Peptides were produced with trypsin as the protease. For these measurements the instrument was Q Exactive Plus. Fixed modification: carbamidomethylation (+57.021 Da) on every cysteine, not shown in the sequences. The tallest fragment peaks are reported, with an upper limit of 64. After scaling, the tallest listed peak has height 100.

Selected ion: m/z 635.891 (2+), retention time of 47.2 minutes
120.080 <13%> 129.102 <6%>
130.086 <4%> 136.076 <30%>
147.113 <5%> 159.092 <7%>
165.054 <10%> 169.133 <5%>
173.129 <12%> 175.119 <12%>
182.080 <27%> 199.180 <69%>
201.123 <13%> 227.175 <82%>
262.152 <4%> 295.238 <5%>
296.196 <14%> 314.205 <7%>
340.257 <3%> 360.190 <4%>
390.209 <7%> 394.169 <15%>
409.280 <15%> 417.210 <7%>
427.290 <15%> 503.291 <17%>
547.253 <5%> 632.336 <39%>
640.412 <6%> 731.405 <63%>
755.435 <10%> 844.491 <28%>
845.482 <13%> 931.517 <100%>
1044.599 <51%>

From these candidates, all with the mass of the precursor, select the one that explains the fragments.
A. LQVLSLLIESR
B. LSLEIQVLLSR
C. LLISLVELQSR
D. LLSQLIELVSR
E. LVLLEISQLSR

It is C, LLISLVELQSR.

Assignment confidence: 0.99
Assigned peaks: 173.129: int IS-CO, 175.119: y1+, 199.180: a2+, 201.123: int IS, 227.175: b2+, 262.152: y2+, 296.196: int LIS-H2O, 314.205: int LIS, 340.257: b3+, 390.209: y3+, 409.280: b4-H2O+, 427.290: b4+, 503.291: y4+, 632.336: y5+, 731.405: y6+, 844.491: y7+, 931.517: y8+, 1044.599: y9+